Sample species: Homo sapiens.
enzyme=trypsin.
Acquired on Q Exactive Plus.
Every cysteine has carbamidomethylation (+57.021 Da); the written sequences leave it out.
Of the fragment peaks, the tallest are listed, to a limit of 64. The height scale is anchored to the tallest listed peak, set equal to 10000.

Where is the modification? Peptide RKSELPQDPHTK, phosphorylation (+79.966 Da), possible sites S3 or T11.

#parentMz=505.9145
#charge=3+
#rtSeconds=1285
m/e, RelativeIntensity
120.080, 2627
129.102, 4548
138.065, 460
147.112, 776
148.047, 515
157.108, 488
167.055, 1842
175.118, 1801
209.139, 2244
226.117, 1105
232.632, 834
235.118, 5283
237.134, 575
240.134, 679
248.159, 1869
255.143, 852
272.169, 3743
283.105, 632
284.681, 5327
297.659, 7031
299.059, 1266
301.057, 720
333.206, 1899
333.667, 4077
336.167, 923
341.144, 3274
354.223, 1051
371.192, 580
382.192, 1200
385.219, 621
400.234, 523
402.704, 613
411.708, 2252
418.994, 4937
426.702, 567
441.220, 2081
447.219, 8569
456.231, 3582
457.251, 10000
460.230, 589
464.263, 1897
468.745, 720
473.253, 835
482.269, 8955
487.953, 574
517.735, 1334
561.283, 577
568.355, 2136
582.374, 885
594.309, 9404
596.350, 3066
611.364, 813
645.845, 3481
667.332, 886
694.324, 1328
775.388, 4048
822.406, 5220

The observation of y7++ at 411.708, y4 at 482.269 and y7 at 822.406 is consistent with S3 and inconsistent with T11. The modification sits at S3, so the peptide is RKS[+79.9663]ELPQDPHTK.

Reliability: 0.99
Peak annotations:
mz,ion
129.102,y1-H2O
147.112,y1
232.632,y4-H2O++
248.159,y2
336.167,int PHT
341.144,int PQD
354.223,b3-H3PO4
385.219,y3
402.704,y7-H2O++
411.708,y7++
464.263,y4-H2O
468.745,b8-H3PO4++
473.253,precursor-H3PO4+++
482.269,y4
517.735,b8++
596.350,b5-H3PO4
694.324,b5
822.406,y7